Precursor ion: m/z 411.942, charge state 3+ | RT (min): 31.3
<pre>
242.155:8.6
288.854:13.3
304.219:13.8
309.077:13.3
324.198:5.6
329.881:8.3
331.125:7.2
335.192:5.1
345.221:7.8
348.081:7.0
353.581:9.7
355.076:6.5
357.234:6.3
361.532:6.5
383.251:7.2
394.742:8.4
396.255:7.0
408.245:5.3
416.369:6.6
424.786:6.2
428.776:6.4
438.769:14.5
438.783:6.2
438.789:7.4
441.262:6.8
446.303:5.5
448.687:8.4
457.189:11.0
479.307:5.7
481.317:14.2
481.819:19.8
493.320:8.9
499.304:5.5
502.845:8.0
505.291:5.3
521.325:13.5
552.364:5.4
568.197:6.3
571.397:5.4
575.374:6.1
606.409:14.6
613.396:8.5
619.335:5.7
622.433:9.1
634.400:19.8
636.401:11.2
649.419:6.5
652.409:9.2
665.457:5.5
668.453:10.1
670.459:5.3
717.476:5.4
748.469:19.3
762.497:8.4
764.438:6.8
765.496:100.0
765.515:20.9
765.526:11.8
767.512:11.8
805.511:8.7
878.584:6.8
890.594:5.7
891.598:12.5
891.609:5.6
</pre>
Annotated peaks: 571.40 is y5, 668.45 is y6 +P, 765.50 is y7 +P, 383.25 is y7^2, 242.16 is b3 +AIG, 438.77 is b9^2, 748.47 is y7-NH3, 438.79 is y8-NH3^2, 479.31 is int(KPPR), 634.40 is int(PPRGIL)
Proposed peptides:
- AIGVKPPRGILL (fairly high, 90%)
PTMs: none | Elemental formula: C58H104N16O13 | Calculated mass: 1232.7969 Da | Share of listed intensity explained: 30% | Taxon: Mus musculus

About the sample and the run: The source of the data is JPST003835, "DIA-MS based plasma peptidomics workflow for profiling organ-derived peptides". Source species: Mus musculus. Conditions of this sample: material: cerebellum; extract: endogenous peptide extract. Digestion protocol: none (no protease). Instrument: timsTOF HT.